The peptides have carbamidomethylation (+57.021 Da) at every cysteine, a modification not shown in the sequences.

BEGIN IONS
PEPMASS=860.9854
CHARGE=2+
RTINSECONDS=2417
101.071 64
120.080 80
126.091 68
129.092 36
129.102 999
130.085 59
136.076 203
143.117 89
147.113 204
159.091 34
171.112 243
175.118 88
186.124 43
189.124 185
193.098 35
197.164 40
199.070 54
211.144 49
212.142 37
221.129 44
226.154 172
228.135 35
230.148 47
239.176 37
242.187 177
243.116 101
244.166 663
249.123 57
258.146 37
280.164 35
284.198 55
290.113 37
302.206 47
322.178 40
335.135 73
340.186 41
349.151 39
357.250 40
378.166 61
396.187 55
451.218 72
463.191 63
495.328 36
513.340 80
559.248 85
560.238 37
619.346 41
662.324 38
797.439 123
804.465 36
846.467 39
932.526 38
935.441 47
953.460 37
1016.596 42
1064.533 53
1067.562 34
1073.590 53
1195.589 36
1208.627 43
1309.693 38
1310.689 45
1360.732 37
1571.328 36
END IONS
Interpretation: VALKTFELNGYQIPK
Match probability: 99%
Elemental formula: C81H129N19O22
Explained intensity: 61%
Precursor neutral mass: 1719.956 Da
Order taken from the database: V1-A2, F6-E7, L8-N9, Y11-Q12
Annotated peaks:
101.071 → imm. Q
120.080 → imm. F
129.102 → y1-18
130.085 → y1-17
136.076 → imm. Y
143.117 → a2
147.113 → y1
171.112 → b2
226.154 → y2-18
244.166 → y2
284.198 → b3
335.135 → internal-NGY
349.151 → internal-GYQ
357.250 → y3
378.166 → internal-TFE
463.191 → internal-NGYQ
495.328 → b5-18
513.340 → b5
932.526 → y8
1016.596 → b9
1073.590 → b10
1208.627 → y10
1309.693 → y11
1310.689 → y11 iso1

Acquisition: Sample details: run type: standard. Fragmentation technique: HCD. These are synthetic peptides, not a digest.